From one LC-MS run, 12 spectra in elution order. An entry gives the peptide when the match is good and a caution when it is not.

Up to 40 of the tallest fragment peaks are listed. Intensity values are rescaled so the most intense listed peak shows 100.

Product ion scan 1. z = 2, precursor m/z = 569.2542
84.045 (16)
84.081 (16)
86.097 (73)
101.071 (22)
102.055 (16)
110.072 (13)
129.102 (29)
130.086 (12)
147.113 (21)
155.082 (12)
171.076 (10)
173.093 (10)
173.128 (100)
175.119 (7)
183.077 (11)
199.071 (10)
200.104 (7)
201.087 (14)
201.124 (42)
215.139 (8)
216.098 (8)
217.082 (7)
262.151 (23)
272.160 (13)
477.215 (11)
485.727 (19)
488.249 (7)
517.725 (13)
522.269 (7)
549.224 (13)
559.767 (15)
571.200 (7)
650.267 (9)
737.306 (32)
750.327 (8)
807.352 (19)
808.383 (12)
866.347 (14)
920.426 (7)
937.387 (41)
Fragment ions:
175.12,y1 +R
262.15,y2 +S
549.22,y5 +GDD
650.27,y6 +T
737.31,y7 +S
866.35,y8 +E
937.39,y9 +A
201.12,b2 +SI
272.16,b3 +A
173.13,a2
173.09,internal AE-CO
183.08,internal AE-H2O
199.07,internal ES-H2O
201.09,internal AE
217.08,internal ES
84.05,imm. E-H2O
86.10,imm. L/I
102.06,imm. E
Proposed peptide: SIAESTGDDSR, 0.99
Share of listed intensity explained: 61%; Observed mass: 1136.494 Da

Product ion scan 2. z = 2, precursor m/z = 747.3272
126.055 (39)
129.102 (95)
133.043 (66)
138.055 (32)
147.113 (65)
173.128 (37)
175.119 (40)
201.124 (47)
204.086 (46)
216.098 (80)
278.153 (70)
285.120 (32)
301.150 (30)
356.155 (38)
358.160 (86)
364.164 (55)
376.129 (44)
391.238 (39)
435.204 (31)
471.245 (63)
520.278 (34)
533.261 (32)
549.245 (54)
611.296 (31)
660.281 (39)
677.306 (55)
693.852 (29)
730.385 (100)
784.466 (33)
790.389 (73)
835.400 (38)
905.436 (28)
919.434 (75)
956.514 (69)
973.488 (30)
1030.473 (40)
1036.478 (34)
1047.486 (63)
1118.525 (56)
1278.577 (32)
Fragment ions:
147.11,y1 +K
364.16,y3 +GC[+57.0215]
435.20,y4 +A
549.25,y5 +N
677.31,y6 +Q
790.39,y7 +L
919.43,y8 +E
1047.49,y9 +Q
1118.53,y10 +A
216.10,b2 +TN
376.13,b3 +C[+57.0215]
129.10,y1-H2O
660.28,y6-NH3
1030.47,y9-NH3
133.04,imm. C(cam)
Proposed peptide: TNC[+57.0215]AQELQNAGC[+57.0215]K, 0.99
Share of listed intensity explained: 45%; Observed mass: 1492.640 Da

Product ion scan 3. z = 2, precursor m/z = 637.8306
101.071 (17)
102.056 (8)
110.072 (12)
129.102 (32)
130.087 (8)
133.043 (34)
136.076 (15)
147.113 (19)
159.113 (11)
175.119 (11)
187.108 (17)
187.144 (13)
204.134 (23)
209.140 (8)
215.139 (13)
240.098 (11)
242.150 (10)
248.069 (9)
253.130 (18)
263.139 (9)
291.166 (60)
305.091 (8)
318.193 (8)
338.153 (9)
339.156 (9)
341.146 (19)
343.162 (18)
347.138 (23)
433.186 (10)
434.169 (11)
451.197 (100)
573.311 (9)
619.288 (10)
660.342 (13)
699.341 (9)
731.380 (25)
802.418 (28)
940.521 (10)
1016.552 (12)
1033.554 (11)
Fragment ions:
175.12,y1 +R
573.31,y5
660.34,y6 +S
731.38,y7 +A
802.42,y8 +A
1016.55,y10 +TL
240.10,b2-H2O
341.15,b3-H2O
102.06,a1
101.07,imm. Q
Proposed peptide: EQTLAASGNLNR selected as M+1, 0.99
Share of listed intensity explained: 22%; Observed mass: 1273.647 Da (M+1 peak)

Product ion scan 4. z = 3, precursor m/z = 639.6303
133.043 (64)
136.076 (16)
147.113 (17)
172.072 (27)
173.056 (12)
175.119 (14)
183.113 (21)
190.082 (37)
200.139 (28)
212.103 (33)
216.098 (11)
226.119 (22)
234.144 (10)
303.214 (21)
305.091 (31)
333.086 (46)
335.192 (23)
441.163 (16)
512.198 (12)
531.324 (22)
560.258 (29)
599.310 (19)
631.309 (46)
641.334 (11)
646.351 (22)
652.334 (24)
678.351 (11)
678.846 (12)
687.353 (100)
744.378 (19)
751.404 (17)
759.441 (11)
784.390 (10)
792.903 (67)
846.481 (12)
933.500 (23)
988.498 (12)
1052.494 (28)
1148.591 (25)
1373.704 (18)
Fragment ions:
147.11,y1 +K
303.21,y2 +R
531.32,y4 +LD
646.35,y5 +D
759.44,y6 +I
933.50,y8 +SS
1148.59,y10 +SQ
1373.70,y12 +PQ
687.35,y12++
744.38,y13++ +N
792.90,y14++ +P
173.06,b2 +N[+0.9840]G
333.09,b3 +C[+57.0215]
678.35,y12-H2O++
678.85,y12-NH3++
784.39,y14-NH3++
305.09,a3
212.10,internal PN
216.10,internal QS
226.12,internal PQ
133.04,imm. C(cam)
Proposed peptide: N[+0.9840]GC[+57.0215]PNPQSQSSIDLDRK, 0.95
Share of listed intensity explained: 60%; Observed mass: 1915.869 Da

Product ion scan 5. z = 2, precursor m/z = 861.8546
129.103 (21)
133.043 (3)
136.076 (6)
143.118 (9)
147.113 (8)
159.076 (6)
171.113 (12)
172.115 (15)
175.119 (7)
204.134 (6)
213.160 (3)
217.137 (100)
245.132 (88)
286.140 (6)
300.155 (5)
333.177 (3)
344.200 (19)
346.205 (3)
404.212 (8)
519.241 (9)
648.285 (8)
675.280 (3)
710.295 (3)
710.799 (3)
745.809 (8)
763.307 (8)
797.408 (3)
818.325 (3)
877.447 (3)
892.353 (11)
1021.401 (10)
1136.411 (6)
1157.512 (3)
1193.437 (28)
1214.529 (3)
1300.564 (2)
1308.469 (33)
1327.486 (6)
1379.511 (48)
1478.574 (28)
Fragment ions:
147.11,y1 +K
333.18,y2 +E[+57.0215]
404.21,y3 +A
519.24,y4 +D
648.29,y5 +E
763.31,y6 +D
892.35,y7 +E
1021.40,y8 +E
1136.41,y9 +D
1193.44,y10 +G
1308.47,y11 +D
1379.51,y12 +A
1478.57,y13 +V
245.13,b2 +MI
344.20,b3 +V
129.10,y1-H2O
217.14,a2
143.12,internal VA-CO
171.11,internal VA
213.16,internal IV
286.14,internal VAD
Proposed peptide: MIVADGDEEDEDAE[+57.0215]K, 0.75; other, 0.25
Observed mass: 1721.695 Da

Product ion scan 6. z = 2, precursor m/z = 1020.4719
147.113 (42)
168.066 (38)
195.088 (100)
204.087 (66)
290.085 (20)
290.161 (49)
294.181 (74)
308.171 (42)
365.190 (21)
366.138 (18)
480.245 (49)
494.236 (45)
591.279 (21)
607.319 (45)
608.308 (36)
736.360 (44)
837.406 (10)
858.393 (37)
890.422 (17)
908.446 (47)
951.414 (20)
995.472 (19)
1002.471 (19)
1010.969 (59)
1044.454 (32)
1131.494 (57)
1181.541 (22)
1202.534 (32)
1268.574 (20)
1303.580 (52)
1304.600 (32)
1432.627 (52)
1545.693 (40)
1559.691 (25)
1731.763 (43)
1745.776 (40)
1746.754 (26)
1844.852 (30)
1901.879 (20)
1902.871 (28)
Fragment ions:
147.11,y1 +K
294.18,y2 +F
480.25,y4 +GE
608.31,y5 +Q
858.39,y7 +SY
1044.45,y9 +GE
1131.49,y10 +S
1202.53,y11 +A
1303.58,y12 +T
1432.63,y13 +E
1545.69,y14 +L
1731.76,y16 +GE
1844.85,y17 +I
1901.88,y18 +G
195.09,b2 +HG
308.17,b3 +I
365.19,b4 +G
494.24,b5 +E
607.32,b6 +L
736.36,b7 +E
837.41,b8 +T
908.45,b9 +A
995.47,b10 +S
1181.54,b12 +GE
591.28,b12++
1268.57,b13 +S
1559.69,b15 +YQ
1745.78,b17 +GE
290.16,b3-H2O
1010.97,precursor-H2O++
1902.87,y18 isotope
Proposed peptide: HGIGELETASGESYQGEFK selected as M+1, 0.99
Share of listed intensity explained: 83%; Observed mass: 2038.929 Da (M+1 peak)

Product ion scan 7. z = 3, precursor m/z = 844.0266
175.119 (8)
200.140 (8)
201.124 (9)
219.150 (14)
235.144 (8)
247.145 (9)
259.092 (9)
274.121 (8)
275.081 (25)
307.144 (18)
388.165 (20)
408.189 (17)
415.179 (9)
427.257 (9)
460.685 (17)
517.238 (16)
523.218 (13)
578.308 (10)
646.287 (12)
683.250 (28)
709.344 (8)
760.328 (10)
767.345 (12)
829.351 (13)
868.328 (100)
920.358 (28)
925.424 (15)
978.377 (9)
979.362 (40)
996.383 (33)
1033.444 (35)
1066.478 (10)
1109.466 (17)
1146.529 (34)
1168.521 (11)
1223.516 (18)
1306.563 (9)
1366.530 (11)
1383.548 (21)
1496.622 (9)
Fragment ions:
307.14,y2 +C[+57.0215]K
408.19,y3 +T
523.22,y4 +D
683.25,y5 +C[+57.0215]
868.33,y7 +GQ
996.38,y8 +Q
1109.47,y9 +L
1223.52,y10 +N
1383.55,y11 +C[+57.0215]
1496.62,y12 +L
517.24,b4
646.29,b5 +E
760.33,b6 +N
920.36,b7 +C[+57.0215]
460.69,b7++
1033.44,b8 +L
1146.53,b9 +L
1306.56,b10 +C[+57.0215]
767.35,b12++ +NL
978.38,y8-H2O
979.36,y8-NH3
1366.53,y11-NH3
274.12,internal C[+57.0215]L
275.08,internal NC[+57.0215]
388.17,internal NC[+57.0215]L
Proposed peptide: KC[+57.0215]EVENC[+57.0215]LLC[+57.0215]NLQGQC[+57.0215]DTC[+57.0215]K selected as M+1, 0.99
Share of listed intensity explained: 79%; Observed mass: 2529.058 Da (M+1 peak)

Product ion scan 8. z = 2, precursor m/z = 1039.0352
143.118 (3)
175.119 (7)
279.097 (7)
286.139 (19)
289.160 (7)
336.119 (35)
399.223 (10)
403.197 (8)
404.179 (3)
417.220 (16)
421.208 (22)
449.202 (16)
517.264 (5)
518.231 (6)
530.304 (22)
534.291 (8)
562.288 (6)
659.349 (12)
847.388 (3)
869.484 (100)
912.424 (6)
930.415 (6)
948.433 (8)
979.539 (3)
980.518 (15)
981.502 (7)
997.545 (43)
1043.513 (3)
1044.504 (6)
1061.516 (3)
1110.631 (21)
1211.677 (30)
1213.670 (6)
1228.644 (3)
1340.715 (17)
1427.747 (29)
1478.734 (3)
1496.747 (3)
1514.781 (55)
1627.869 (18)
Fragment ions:
175.12,y1 +R
289.16,y2 +N
417.22,y3 +Q
530.30,y4 +I
659.35,y5 +E
869.48,y7 +PL
997.55,y8 +Q
1110.63,y9 +I
1211.68,y10 +T
1340.72,y11 +E
1427.75,y12 +S
1514.78,y13 +S
1627.87,y14 +L
279.10,b2 +YD
336.12,b3 +G
449.20,b4 +L
562.29,b5 +L
979.54,y8-H2O
980.52,y8-NH3
847.39,b8-H2O
948.43,b9-H2O
1061.52,b10-H2O
421.21,a4
534.29,a5
286.14,internal DGL
399.22,internal DGLL
Proposed peptide: YDGLLSSETIQPLEIQNR selected as M+1, 0.99
Share of listed intensity explained: 89%; Observed mass: 2076.056 Da (M+1 peak)

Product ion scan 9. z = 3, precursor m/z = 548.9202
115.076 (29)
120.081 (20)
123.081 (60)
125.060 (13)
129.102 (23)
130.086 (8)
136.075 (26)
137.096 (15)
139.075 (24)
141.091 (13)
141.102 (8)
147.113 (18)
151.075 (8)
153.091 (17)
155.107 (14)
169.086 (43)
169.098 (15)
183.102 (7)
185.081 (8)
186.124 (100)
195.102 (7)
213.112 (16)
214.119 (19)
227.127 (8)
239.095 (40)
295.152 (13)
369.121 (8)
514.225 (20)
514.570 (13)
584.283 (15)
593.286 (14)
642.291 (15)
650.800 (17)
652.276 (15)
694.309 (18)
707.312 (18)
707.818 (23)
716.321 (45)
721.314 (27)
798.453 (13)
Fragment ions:
147.11,y1 +K
593.29,y10++
650.80,y11++ +D
716.32,y12++ +M
214.12,b2 +NV
129.10,y1-H2O
130.09,y1-NH3
584.28,y10-H2O++
642.29,y11-NH3++
707.31,y12-H2O++
186.12,a2
707.82,y12-H2O++ isotope
Proposed peptide: NVMDELSTTLENLK, carrying a calcium ion in place of two protons (+37.947 Da) at an undetermined site, 0.40; other, 0.60
Observed mass: 1643.739 Da

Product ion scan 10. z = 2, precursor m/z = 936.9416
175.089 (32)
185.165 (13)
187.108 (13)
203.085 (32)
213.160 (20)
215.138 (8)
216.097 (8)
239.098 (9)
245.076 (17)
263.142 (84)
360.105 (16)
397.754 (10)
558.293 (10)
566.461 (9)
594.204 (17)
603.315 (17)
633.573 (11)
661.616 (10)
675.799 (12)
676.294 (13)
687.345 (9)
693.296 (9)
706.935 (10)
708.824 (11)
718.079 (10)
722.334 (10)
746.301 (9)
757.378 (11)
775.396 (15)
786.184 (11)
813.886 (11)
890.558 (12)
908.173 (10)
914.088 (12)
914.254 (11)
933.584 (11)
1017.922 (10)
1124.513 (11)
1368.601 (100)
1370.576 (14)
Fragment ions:
263.14,y2 +ML
213.16,b2 +IV
603.32,b5 +ENF
775.40,b7 +TA
1124.51,b10 +SFD
1368.60,b12 +ED
687.35,b6-NH3
757.38,b7-H2O
185.17,a2
175.09,internal AM-CO
203.09,internal AM
245.08,internal DE
360.11,internal DED
Proposed peptide: IVENFTASFDEDVAAML selected as M+1, 0.90
Share of listed intensity explained: 56%; Observed mass: 1871.869 Da (M+1 peak)

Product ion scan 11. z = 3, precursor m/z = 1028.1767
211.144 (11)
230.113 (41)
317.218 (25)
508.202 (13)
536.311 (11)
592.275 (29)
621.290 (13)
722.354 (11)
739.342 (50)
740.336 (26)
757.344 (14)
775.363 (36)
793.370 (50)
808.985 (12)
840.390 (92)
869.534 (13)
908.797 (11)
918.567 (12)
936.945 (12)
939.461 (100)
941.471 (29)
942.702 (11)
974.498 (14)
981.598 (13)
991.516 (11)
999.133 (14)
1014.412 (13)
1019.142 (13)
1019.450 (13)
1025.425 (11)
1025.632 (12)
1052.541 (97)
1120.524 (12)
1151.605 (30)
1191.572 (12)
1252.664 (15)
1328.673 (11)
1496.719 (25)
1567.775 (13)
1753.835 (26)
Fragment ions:
317.22,y3 +GIK
592.28,y5 +C[+57.0215]D
739.34,y6 +F
840.39,y7 +T
939.46,y8 +V
1052.54,y9 +I
1151.61,y10 +V
1252.66,y11 +T
1496.72,y13 +DE
1567.78,y14 +A
1753.84,y15 +W
230.11,b2 +TQ
508.20,b4 +YD
621.29,b5 +L
793.37,b7 +TA
1328.67,b12
974.50,y17-H2O++
775.36,b7-H2O
211.14,internal PL
Proposed peptide: TQYDLTAPEPLVWADETVIVTFC[+57.0215]DGIK selected as M+1, 0.99
Share of listed intensity explained: 71%; Observed mass: 3081.508 Da (M+1 peak)

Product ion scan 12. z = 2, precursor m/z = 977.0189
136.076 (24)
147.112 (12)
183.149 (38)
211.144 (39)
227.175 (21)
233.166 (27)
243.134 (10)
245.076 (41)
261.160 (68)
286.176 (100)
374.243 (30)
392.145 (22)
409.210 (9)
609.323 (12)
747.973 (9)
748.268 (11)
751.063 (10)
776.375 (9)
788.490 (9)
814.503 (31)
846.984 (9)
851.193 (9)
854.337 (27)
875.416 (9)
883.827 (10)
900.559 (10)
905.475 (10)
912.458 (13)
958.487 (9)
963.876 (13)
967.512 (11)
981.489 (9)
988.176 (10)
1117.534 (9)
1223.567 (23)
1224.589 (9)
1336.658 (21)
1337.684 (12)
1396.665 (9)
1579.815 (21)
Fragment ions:
147.11,y1 +K
409.21,y3 +FD
609.32,y5 +SL
1223.57,y10
1336.66,y11 +L
261.16,b2 +FL
374.24,b3 +I
233.17,a2
967.51,precursor-H2O++
Proposed peptide: FLILELNEELESLFDK selected as M+1, 0.90
Share of listed intensity explained: 27%; Observed mass: 1952.023 Da (M+1 peak)

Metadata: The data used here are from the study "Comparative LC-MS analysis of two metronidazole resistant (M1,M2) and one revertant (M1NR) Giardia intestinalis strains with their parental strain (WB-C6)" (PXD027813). The sample comes from Giardia lamblia ATCC 50803. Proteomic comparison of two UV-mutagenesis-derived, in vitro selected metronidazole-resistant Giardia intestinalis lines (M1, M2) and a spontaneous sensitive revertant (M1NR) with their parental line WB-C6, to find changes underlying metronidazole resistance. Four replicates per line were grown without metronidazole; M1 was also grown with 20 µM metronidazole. Peptides were produced with trypsin as the protease. Instrument used: Q Exactive Plus. Fragmentation used: HCD.